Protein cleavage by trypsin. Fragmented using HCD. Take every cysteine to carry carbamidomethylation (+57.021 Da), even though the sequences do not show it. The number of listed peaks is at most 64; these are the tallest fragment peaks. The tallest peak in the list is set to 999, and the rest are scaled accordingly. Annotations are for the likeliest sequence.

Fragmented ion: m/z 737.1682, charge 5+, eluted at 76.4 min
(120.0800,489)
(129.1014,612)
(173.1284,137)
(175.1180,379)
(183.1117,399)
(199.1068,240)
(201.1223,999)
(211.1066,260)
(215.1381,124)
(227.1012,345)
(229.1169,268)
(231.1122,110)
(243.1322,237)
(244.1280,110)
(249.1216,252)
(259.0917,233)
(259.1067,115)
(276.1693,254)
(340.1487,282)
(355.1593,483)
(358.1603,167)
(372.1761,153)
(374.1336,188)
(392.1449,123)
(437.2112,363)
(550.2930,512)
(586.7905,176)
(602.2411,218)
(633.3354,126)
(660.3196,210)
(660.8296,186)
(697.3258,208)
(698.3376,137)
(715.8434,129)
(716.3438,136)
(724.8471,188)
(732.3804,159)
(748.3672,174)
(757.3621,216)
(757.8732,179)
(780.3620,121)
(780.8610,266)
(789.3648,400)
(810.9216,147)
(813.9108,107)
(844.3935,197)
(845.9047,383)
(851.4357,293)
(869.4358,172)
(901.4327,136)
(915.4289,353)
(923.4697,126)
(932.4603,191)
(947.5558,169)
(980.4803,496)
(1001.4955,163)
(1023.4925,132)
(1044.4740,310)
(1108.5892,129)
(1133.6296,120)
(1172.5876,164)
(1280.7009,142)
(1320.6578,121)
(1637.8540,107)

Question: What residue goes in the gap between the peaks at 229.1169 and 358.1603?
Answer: The spacing of 129.0434 matches glutamate (E), whose residue mass is 129.0426.

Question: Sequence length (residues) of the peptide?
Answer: Residues: 30.

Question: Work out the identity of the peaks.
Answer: 120.0800 immonium F | 175.1180 y1 | 199.1068 internal TP | 201.1223 a2 | 211.1066 b2-H2O | 215.1381 internal IE-CO | 227.1012 internal PE | 229.1169 b2 | 231.1122 internal FT-H2O | 243.1322 internal IE | 249.1216 internal FT | 259.0917 internal EE | 276.1693 internal FK | 340.1487 b3-H2O | 355.1593 internal PEQ | 358.1603 b3 | 372.1761 internal IEE | 374.1336 internal EFD-H2O | 392.1449 internal EFD | 437.2112 y3 | 550.2930 y4 | 586.7905 y9²⁺ | 602.2411 b5-H2O | 633.3354 y5-CH4SO | 660.3196 y10²⁺ | 697.3258 y5 | 715.8434 y11-H2O²⁺ | 716.3438 y11-NH3²⁺ | 724.8471 y11²⁺ | 757.3621 y12-CH4SO²⁺ | 780.3620 y12-H2O²⁺ | 780.8610 y12-NH3²⁺ | 789.3648 y12²⁺ | 810.9216 b14-NH3²⁺ | 813.9108 y13-CH4SO²⁺ | 844.3935 y6 | 845.9047 y13²⁺ | 851.4357 y7-CH4SO | 901.4327 y14-NH3²⁺ | 915.4289 y7 | 923.4697 b16-H2O²⁺ | 932.4603 b16²⁺ | 980.4803 y8-CH4SO | 1001.4955 b9-H2O | 1044.4740 y8 | 1172.5876 y9 | 1637.8540 b14

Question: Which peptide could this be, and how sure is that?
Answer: EVEFDASKIKIEFTPEQIEEFKEAFM(+15.99)LFDR
Confidence: 99%

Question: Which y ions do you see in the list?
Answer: y1, y3, y4, y5, y6, y7, y8, y9, y10, y11, y12 and y13.

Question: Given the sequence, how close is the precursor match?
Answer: Calculated m/z: 737.1665; error: +2.3 ppm.

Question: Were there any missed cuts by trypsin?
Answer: n = 3; after K8, K10 and K22.

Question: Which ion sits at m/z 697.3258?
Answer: It is y5 at m/z 697.3258: the last 5 residues (MLFDR), charge 1+.